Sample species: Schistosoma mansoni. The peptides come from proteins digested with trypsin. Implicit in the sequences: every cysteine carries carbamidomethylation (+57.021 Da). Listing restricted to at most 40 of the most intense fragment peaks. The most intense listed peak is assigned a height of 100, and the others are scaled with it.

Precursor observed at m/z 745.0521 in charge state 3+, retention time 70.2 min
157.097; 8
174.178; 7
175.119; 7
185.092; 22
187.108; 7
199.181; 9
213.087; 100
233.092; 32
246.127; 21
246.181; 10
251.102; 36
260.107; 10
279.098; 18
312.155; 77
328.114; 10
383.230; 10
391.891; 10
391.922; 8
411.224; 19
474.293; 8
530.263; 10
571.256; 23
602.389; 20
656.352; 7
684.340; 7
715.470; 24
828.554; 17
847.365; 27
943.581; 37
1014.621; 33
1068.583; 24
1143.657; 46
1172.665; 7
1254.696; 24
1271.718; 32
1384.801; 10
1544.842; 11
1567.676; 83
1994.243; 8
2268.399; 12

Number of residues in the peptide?
Residue count: 19.

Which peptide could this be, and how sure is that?
* YDPDVVCLQEADIIKDIVK (0.99)

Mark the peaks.
246.18 → y2
251.10 → a2
279.10 → b2
312.16 → internal-PDV
328.11 → internal-DPD
411.22 → internal-PDVV
474.29 → y4
571.26 → internal-PDVVC
602.39 → y5
684.34 → internal-PDVVCL
715.47 → y6
828.55 → y7
943.58 → y8
1014.62 → y9
1143.66 → y10
1254.70 → y11-NH3
1271.72 → y11
1384.80 → y12
1544.84 → y13

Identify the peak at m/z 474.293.
That peak, m/z 474.293, is y4: the last 4 residues (DIVK), charge 1+.

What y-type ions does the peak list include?
y2, y4, y5, y6, y7, y8, y9, y10, y11, y12 and y13.